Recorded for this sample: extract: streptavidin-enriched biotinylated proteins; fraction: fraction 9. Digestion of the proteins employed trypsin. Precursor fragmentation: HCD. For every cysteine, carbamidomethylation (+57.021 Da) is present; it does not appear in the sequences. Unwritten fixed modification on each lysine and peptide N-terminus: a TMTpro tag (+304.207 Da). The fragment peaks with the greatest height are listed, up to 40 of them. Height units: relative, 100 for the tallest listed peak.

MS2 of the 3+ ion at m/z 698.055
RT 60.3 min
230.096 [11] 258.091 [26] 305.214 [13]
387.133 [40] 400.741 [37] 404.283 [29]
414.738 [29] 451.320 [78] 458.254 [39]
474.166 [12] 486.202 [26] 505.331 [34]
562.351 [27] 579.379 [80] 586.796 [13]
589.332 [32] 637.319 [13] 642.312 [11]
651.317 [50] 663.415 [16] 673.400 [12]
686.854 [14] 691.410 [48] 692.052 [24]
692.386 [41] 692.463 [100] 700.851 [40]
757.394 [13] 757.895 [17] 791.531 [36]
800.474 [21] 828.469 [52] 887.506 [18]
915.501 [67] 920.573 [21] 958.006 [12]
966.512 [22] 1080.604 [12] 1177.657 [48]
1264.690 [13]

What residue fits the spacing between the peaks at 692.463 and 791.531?
Gap 99.068: valine (V), residue mass 99.068.

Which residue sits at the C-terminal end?
The residue is lysine (K).

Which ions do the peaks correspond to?
y1: 451.32
y2: 579.38
y3: 692.46
y4: 791.53
y5: 920.57
y6: 1080.60
y7: 1177.66
y7^2: 589.33
y8: 1264.69
b1: 404.28
b2: 505.33
b3: 691.41
b4: 828.47
b4^2: 414.74
b5: 915.50
b5^2: 458.25
b7^2: 586.80
b8^2: 651.32
b9^2: 700.85
b10^2: 757.39
y2-NH3: 562.35
b3-H2O: 673.40
b8-H2O^2: 642.31
a3: 663.42
a4: 800.47
a5: 887.51
precursor-H2O^3: 692.05
precursor-NH3^3: 692.39
internal PC-CO: 230.10
internal PC: 258.09
internal PCE: 387.13
internal SPCE: 474.17
internal PCEV: 486.20
whole tag: 305.21
b10^2 iso1: 757.90

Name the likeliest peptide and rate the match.
VTWHSPCEVLQK 0.99

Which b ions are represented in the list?
b1, b2, b3, b4, b5, b7, b8, b9 and b10.